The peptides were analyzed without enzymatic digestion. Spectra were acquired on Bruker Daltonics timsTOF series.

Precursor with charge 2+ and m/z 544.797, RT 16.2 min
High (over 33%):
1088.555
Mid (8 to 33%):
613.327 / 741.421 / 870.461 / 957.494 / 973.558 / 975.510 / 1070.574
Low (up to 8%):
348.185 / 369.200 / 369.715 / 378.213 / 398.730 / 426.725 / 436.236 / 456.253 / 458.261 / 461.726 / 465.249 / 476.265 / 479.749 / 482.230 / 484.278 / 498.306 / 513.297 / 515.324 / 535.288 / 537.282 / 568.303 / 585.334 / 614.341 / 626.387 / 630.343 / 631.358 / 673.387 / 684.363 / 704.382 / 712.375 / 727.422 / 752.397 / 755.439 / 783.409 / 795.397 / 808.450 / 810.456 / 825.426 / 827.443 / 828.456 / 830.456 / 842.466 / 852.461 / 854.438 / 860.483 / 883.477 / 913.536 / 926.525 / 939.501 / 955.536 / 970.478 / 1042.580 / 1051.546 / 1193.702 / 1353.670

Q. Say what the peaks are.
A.
348.185: y3 +ESL
476.265: y4 +K
704.382: y6 +VE
860.483: y7 +R
973.558: y8 +L
484.278: b4
613.327: b5 +E
741.421: b6 +K
870.461: b7 +E
957.494: b8 +S
458.261: y4-H2O
842.466: y7-H2O
955.536: y8-H2O
852.461: b7-H2O
426.725: b7-H2O++
939.501: b8-H2O
585.334: a5
498.306: int(LRVE)
614.341: b5 isotope

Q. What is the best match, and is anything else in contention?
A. DLRVEKESL
Confidence: confident, 99%

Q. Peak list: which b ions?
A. b4, b5, b6, b7 and b8.